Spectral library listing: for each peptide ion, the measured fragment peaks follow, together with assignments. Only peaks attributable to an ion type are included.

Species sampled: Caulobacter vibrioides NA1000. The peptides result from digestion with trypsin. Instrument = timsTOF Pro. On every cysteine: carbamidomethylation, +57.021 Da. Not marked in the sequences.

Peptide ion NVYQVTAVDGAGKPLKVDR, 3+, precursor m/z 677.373
m=292.127 h=1251 internal-YQ
m=360.155 h=472 b3-NH3
m=377.182 h=981 b3
m=391.197 h=759 internal-VYQ
m=492.244 h=396 internal-YQVT
m=505.240 h=443 b4
m=578.327 h=790 y11^2
m=604.309 h=594 b5
m=627.863 h=644 y12^2
m=727.448 h=2707 y6
m=855.539 h=317 y7
m=912.562 h=992 y8
m=1040.618 h=1494 y10
m=1155.650 h=1147 y11
m=1254.718 h=1197 y12
m=1325.750 h=1650 y13
m=1408.783 h=329 y14-H2O
m=1426.802 h=5336 y14
m=1525.873 h=4968 y15
m=1653.927 h=3515 y16
m=1798.974 h=641 y17-H2O
m=1816.993 h=9999 y17
P(correct): 99%

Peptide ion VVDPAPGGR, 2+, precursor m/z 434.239
m=272.133 h=231 y3-NH3
m=289.163 h=466 y3
m=369.186 h=222 y4-NH3
m=386.215 h=2302 y4
m=457.255 h=1343 y5
m=537.283 h=301 y6-NH3
m=554.305 h=9999 y6
m=669.332 h=2636 y7
P(correct): 99%